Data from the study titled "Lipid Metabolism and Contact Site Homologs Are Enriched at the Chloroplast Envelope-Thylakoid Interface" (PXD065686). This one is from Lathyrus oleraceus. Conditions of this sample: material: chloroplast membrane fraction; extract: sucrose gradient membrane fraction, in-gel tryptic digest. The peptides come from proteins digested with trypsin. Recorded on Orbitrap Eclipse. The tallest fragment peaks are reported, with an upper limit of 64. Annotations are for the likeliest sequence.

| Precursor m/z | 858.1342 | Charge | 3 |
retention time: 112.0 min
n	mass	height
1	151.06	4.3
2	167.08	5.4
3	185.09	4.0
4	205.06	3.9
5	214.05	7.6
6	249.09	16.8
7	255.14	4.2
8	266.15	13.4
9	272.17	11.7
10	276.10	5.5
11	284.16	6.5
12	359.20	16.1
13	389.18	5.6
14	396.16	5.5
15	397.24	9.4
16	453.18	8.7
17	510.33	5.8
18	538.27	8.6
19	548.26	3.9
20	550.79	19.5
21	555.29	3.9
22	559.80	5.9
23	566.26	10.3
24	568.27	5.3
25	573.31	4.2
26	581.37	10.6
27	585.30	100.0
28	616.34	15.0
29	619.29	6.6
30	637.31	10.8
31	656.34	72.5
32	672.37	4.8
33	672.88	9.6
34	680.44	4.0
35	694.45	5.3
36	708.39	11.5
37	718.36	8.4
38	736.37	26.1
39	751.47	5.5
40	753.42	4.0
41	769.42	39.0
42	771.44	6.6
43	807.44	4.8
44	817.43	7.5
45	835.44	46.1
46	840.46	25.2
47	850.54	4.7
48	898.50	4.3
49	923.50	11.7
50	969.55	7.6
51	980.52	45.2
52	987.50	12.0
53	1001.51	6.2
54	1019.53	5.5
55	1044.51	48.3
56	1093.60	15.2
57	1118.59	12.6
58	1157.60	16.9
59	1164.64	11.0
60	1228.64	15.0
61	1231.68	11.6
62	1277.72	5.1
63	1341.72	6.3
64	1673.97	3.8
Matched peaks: y2 (272.17), y3 (359.20), y5 (585.30), y6 (656.34), y7 (769.42), y8 (840.46), y9 (987.50), y10 (1044.51), y11 (1157.60), y12 (1228.64), y13 (1341.72), b2 (249.09), b3 (396.16), b4 (453.18), b5 (566.26), b6 (637.31), b7 (736.37), b8 (835.44), b10 (1019.53), b11 (1118.59), b12 (1231.68), y2-NH3 (255.14), y5-NH3 (568.27), y9-CH4SO (923.50), y10-CH4SO (980.52), y11-CH4SO (1093.60), y12-CH4SO (1164.64), y13-CH4SO (1277.72), y17-CH4SO (1673.97), b2-CH4SO (185.09), b4-CH4SO (389.18), b5-H2O (548.26), b6-CH4SO (573.31), b6-H2O (619.29), b7-CH4SO (672.37), b7-H2O (718.36), b8-CH4SO (771.44), b8-H2O (817.43), b10-H2O (1001.51), a5 (538.27), a8 (807.44), GM[Oxidation] internal (205.06), VPS-H2O internal (266.15), GM[Oxidation]A internal (276.10), VPS internal (284.16), PSVL internal (397.24), PSVLL internal (510.33), PSVLLA internal (581.37)
Candidate sequences:
  TM[Oxidation]FGIAVVPSVLLALGM[Oxidation]AIAPESPR | 99%
Bonds covered: 20 of 24
Protein match: Major facilitator superfamily (MFS) profile domain-containing protein (KIW84_012097, A0A9D5BGL9)
Location: 269-293
Taxon: Pisum sativum
Precursor neutral mass: 2571.381 Da